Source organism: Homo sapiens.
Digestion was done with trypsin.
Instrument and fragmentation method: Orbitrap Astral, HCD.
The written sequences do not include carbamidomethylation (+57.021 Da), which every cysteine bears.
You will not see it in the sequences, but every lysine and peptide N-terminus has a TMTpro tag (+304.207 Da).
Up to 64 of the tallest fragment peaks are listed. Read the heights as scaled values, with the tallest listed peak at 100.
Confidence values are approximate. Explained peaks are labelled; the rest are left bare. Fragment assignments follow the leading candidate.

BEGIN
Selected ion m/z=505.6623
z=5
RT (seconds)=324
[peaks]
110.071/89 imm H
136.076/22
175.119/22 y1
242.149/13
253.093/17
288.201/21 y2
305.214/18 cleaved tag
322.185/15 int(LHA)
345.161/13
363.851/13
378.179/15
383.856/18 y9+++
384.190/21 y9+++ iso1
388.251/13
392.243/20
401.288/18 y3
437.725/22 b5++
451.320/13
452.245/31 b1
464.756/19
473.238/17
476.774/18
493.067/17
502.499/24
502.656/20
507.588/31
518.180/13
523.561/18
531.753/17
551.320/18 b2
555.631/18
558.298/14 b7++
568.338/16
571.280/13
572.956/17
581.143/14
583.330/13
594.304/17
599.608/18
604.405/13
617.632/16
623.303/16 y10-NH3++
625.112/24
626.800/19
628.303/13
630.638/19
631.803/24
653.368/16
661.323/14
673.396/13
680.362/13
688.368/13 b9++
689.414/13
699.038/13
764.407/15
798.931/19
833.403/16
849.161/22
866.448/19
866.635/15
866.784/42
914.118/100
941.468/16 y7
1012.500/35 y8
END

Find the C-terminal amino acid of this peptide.
R, arginine.

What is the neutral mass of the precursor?
The neutral mass is 2523.275 Da, from (m/z − 1.00728) × 5.

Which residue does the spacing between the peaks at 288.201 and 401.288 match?
With a residue mass of 113.084, leucine or isoleucine (L/I) matches the gap of 113.087.

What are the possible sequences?
  M(+15.99)VADHLQFLHAECHNIIR (very strong, 99%)